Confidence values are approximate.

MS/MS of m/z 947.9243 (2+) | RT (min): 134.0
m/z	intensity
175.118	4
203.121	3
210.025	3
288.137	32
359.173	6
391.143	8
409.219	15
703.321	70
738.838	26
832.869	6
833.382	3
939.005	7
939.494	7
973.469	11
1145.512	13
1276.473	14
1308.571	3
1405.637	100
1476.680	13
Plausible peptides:
- VMGMAPYGDASKYDFSR | 99%
Calculated monoisotopic mass: 1893.8390 Da; Error: -2.6 ppm; Explained intensity: 88%; Cleavages seen: 9 of 16; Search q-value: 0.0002; From protein: Carbamoyltransferase (PP_4944, Q88D83); Organism: Pseudomonas putida; Neutral mass: 1893.834 Da; Order not fixed by the main ion series: V1-M2, G8-D9, A10-D14, F15-S16
Peak identities: 175.118 y1; 203.121 a2; 288.137 b3; 391.143 MGMA internal; 409.219 y3; 703.321 y12^2+; 738.838 y13^2+; 832.869 y15^2+; 973.469 y8; 1145.512 y10; 1308.571 y11; 1405.637 y12; 1476.680 y13

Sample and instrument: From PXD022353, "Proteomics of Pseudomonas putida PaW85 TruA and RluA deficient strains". The biological material was derived from Pseudomonas putida KT2440. Proteins were cut into peptides with trypsin. Spectrometer: LTQ Orbitrap XL.